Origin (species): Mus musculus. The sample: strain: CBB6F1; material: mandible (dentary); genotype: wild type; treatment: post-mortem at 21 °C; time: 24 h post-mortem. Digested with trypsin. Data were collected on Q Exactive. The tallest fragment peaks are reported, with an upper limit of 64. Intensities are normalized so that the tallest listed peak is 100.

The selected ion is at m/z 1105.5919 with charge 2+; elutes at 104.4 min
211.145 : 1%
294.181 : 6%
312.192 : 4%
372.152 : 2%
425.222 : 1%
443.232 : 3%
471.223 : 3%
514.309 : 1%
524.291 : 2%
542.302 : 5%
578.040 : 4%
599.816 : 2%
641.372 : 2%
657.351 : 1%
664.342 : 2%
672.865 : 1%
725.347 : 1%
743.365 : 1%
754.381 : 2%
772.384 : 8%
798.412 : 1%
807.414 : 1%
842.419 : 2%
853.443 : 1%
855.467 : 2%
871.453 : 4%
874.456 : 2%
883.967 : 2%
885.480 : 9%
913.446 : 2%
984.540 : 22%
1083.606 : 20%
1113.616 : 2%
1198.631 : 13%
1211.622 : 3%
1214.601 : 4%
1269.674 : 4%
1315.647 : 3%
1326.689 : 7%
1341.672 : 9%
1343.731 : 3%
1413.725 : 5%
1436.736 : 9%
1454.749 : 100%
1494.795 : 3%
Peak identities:
* 657.351 = b6
* 772.384 = b7
* 885.480 = b8
* 984.540 = b9
* 1083.606 = b10
* 542.302 = b10^2+
* 1198.631 = b11
* 599.816 = b11^2+
* 1269.674 = b12
* 1326.689 = b13
* 1454.749 = b14
* 641.372 = y6-H2O
* 754.381 = b7-H2O
* 1436.736 = b14-H2O
* 874.456 = b17-H2O^2+
* 211.145 = internal PL
* 294.181 = internal PLT-H2O
* 312.192 = internal PLT
* 372.152 = internal DAGQ
* 443.232 = internal PLTM
Rank 1: IKTADQDLVVDAGQPLTMVVP (fairly confident)
Theoretical neutral mass: 2209.1664 Da | Share of listed intensity explained: 77% | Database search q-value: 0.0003 | Organism: Mus musculus | Observed mass: 2209.169 Da | Cleavage: one end was not made by the enzyme